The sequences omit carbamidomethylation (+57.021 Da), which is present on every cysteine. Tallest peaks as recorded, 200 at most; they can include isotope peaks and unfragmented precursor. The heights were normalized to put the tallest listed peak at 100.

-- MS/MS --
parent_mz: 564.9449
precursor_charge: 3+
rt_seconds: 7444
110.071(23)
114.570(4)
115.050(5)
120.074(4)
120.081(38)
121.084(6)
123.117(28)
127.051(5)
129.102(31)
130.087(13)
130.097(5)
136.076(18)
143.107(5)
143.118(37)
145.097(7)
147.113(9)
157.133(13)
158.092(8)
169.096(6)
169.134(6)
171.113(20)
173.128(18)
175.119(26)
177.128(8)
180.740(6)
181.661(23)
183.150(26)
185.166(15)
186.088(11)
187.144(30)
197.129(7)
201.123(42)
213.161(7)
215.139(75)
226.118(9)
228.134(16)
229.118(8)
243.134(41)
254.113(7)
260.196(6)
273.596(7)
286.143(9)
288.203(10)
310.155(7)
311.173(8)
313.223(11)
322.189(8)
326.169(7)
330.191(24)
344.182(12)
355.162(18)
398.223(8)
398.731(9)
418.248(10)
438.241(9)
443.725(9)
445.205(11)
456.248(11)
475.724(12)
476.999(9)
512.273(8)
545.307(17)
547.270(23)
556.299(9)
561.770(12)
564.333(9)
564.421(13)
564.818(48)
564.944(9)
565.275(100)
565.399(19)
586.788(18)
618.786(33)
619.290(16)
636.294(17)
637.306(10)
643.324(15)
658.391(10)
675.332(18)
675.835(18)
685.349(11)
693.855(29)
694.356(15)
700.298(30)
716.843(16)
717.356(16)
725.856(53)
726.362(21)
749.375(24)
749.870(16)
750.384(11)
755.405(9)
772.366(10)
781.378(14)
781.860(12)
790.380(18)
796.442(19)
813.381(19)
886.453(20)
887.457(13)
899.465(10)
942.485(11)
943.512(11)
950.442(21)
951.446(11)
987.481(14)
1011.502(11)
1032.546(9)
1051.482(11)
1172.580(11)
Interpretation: LETLNATHLFM[Oxidation]ACR (confidence 99%)
Molecular formula: C72H117N21O22S2
Theoretical neutral mass: 1691.8123 Da
Cleavages seen: 10 of 13
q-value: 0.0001
Protein's organism: Mycobacterium tuberculosis
Neutral mass: 1691.813 Da
Interpreted peaks: 175.12 (y1), 700.30 (y5), 813.38 (y6), 950.44 (y7), 475.72 (y7^2+), 1051.48 (y8), 561.77 (y9^2+), 618.79 (y10^2+), 675.33 (y11^2+), 725.86 (y12^2+), 790.38 (y13^2+), 243.13 (b2), 344.18 (b3), 158.09 (y1-17), 636.29 (y5-64), 443.73 (y7-64^2+), 586.79 (y10-64^2+), 693.86 (y12-64^2+), 716.84 (y12-18^2+), 717.36 (y12-17^2+), 781.38 (y13-18^2+), 781.86 (y13-17^2+), 326.17 (b3-18), 215.14 (a2), 310.16 (internal-ATH), 398.22 (internal-HLF), 110.07 (imm(H)), 120.08 (imm(F)), 121.08 (imm(F) isotope), 619.29 (y10^2+ isotope), 675.84 (y11^2+ isotope), 694.36 (y12-64^2+ isotope), 726.36 (y12^2+ isotope), 951.45 (y7 isotope)

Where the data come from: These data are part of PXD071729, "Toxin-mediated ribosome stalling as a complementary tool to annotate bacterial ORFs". Origin (species): Mycobacterium tuberculosis H37Rv. The protein sample was treated with trypsin for digestion. Data acquired on Orbitrap Eclipse.